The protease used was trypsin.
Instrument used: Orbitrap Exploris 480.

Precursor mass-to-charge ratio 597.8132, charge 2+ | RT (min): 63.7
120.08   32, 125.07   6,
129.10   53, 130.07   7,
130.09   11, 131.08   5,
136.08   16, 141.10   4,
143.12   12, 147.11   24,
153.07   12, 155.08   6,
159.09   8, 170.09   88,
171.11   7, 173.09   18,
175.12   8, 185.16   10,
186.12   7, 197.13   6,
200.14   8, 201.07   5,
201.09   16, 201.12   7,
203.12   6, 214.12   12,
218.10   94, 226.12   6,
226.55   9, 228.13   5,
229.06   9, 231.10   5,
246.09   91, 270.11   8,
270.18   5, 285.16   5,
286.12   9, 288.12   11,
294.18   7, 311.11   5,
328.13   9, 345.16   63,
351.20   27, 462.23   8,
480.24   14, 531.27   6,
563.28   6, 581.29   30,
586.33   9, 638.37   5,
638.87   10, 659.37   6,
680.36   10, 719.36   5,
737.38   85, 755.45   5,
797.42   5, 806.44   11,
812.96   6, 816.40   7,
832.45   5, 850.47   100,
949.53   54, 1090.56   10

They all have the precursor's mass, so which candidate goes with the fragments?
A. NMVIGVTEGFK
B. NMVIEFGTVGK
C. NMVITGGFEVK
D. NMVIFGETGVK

A, that is, NMVIGVTEGFK. Matching the b and y ions to the spectrum gives 11 for A, 6 for B, 6 for C and 6 for D.

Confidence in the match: 0.99
Peak annotations:
mz,ion
850.47,y_8
218.10,a_2
246.09,b_2
737.38,y_7
345.16,b_3
949.53,y_9
129.10,y_1-H2O
120.08,Imm-F
581.29,y_5
351.20,y_3
147.11,y_1
480.24,y_4
143.12,int(IG-CO)
288.12,int(TEG)
130.09,y_1-NH3
680.36,y_6
328.13,b_3-NH3
229.06,b_2-NH3
270.11,int(TEG-H2O)
462.23,y_4-H2O
201.12,int(VT)
294.18,y_2
171.11,int(IG)
563.28,y_5-H2O
270.18,int(VIG)
231.10,int(TE)
832.45,y_8-H2O